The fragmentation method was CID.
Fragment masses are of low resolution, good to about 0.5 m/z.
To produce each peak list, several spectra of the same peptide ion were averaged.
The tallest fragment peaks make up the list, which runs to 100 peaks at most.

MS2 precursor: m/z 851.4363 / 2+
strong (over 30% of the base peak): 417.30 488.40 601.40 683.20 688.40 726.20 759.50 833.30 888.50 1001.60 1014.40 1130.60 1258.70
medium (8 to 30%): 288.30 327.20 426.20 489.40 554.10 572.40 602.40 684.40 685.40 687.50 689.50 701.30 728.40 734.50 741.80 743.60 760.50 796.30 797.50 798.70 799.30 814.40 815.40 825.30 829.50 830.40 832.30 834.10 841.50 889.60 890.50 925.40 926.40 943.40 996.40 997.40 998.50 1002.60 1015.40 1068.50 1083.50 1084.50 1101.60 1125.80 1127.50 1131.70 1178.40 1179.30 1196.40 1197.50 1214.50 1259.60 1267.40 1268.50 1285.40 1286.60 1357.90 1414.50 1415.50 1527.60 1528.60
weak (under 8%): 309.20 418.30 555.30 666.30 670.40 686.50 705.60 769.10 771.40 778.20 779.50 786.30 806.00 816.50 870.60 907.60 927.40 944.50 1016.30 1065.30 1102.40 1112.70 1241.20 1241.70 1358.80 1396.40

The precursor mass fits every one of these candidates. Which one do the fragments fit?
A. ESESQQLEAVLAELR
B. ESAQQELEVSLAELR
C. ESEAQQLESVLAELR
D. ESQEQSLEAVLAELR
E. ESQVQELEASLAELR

E.

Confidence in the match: high, 99%
Labelled peaks:
ion	m/z
y2	288.30
y3	417.30
y4	488.40
y5	601.40
y6	688.40
y7	759.50
y8	888.50
y9	1001.60
y10	1130.60
y11	1258.70
y12	1357.90
y13^2	743.60
b5	572.40
b6	701.30
b7	814.40
b8	943.40
b9	1014.40
b10	1101.60
b11	1214.50
y8-H2O	870.60
y10-H2O	1112.70
y11-NH3	1241.70
b3-H2O	327.20
b4-H2O	426.20
b8-H2O	925.40
b9-H2O	996.40
b10-H2O	1083.50
y3 M+1	418.30
y4 M+1	489.40
y5 M+1	602.40
y6 M+1	689.50
y7 M+1	760.50
b7 M+1	815.40
y8 M+1	889.60
b8 M+1	944.50
b9-H2O M+1	997.40
y9 M+1	1002.60
b9 M+1	1015.40
b10 M+1	1102.40
y10 M+1	1131.70
y11 M+1	1259.60
y12 M+1	1358.80